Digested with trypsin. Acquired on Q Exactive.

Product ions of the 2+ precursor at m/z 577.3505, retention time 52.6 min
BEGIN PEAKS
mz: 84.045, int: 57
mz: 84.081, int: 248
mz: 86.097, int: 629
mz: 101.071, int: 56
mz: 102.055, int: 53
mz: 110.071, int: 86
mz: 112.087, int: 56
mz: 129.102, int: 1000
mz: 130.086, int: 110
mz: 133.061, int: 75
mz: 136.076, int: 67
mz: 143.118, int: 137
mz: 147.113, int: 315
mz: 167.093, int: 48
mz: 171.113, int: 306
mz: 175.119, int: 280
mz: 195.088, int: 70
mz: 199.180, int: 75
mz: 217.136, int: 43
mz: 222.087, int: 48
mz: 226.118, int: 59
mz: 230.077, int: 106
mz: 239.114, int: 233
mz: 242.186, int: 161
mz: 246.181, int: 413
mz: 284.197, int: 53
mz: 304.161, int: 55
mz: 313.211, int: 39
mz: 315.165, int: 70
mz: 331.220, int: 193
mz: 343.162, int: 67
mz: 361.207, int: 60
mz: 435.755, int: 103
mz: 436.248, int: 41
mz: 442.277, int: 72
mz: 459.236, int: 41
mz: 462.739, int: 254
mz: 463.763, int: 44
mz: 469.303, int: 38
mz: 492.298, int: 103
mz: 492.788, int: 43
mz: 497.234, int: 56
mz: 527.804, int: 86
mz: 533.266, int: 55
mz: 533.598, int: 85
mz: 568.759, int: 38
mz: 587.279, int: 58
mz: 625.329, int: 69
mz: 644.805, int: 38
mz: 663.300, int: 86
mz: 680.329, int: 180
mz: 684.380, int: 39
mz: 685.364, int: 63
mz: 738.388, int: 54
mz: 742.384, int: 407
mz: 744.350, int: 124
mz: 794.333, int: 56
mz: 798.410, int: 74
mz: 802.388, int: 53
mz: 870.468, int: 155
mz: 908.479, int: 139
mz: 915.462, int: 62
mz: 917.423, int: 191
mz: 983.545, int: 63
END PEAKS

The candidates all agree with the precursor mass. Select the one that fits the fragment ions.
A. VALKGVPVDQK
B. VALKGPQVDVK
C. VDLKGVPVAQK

Best fit: B

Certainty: high, 98%
Peaks accounted for: 129.102 [y1-H2O]; 86.097 [imm L/I]; 246.181 [y2]; 147.113 [y1]; 171.113 [b2]; 84.081 [imm K-NH3]; 143.118 [a2]; 130.086 [y1-NH3]; 435.755 [y8²⁺]; 492.298 [y9²⁺]; 343.162 [QVD internal]; 361.207 [y3]; 84.045 [imm Q-NH3]; 101.071 [imm Q]; 284.197 [b3]